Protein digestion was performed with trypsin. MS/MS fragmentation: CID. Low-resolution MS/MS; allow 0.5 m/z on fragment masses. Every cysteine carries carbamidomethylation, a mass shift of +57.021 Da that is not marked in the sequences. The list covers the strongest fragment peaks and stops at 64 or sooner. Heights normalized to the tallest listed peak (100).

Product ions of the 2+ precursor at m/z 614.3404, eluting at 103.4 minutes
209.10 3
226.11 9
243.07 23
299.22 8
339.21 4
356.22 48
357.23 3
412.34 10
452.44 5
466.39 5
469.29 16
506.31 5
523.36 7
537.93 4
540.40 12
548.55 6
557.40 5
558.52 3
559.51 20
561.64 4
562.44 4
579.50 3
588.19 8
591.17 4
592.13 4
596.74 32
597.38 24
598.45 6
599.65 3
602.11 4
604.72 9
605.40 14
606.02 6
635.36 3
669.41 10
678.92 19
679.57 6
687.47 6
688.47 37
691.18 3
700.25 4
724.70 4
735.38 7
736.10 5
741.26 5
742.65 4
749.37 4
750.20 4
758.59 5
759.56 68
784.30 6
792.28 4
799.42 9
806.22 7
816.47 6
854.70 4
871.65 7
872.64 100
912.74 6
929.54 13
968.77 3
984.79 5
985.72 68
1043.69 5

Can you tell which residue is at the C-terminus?
R, that is, arginine.

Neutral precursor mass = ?
1226.666 Da, which is the difference m/z − 1.00728 multiplied by 2.

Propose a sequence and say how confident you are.
NQILAEFLNR[Label:13C(6)15N(4)]
Assignment confidence: confident
Close rivals: -

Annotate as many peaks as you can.
226.11 = b2-NH3; 243.07 = b2; 299.22 = y2; 339.21 = b3-NH3; 356.22 = b3; 357.23 = b3 isotope; 412.34 = y3; 452.44 = b4-NH3; 469.29 = b4; 523.36 = b5-NH3; 540.40 = b5; 559.51 = y4; 605.40 = p-H2O^2; 669.41 = b6; 688.47 = y5; 759.56 = y6; 799.42 = b7-NH3; 816.47 = b7; 854.70 = y7-H2O; 872.64 = y7; 929.54 = b8; 985.72 = y8; 1043.69 = b9

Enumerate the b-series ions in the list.
b2, b3, b4, b5, b6, b7, b8 and b9.